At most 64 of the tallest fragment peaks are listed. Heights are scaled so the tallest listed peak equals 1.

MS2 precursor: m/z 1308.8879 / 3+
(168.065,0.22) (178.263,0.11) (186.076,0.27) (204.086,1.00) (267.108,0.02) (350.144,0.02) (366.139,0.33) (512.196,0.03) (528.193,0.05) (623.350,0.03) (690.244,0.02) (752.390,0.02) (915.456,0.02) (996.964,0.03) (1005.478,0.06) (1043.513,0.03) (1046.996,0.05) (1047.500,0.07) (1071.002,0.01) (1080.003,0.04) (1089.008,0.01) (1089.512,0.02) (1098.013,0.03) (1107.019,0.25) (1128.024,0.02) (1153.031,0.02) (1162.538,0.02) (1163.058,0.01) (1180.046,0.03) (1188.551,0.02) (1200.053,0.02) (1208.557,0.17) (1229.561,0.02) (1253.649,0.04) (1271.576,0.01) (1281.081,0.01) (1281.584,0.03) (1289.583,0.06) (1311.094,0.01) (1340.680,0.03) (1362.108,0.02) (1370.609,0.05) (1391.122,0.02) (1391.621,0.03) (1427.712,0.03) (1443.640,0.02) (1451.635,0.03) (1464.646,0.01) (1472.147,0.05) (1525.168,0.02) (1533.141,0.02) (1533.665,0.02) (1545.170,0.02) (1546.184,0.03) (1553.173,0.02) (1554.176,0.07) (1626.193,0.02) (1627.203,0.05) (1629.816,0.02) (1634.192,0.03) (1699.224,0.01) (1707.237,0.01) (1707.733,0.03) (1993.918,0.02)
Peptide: HENTTSSPIQYEFSLTR plus an N-glycan near 1915 Da; its composition is open
Confidence in the match: very likely
Annotated peaks:
y5	623.350
y6	752.390
y7	915.456
y8	1043.513
y10	1253.649
y11	1340.680
y12	1427.712
y14	1629.816
b2	267.108
ox HexNAc-2H2O	168.065
ox HexNAc-H2O	186.076
ox HexNAc	204.086
ox HexHexNAc	366.139
ox HexHexNAcFuc	512.196
ox Hex2HexNAc	528.193
Y0²⁺	1005.478
Y1²⁺	1107.019
Y1+Fuc²⁺	1180.046
Y2²⁺	1208.557
Y2+Fuc²⁺	1281.584
Y3²⁺	1289.583
Y5²⁺	1451.635

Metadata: Recorded for this sample: organism: Papio (baboon). The peptides come from proteins digested with trypsin. Acquired on Orbitrap Fusion Lumos with HCD.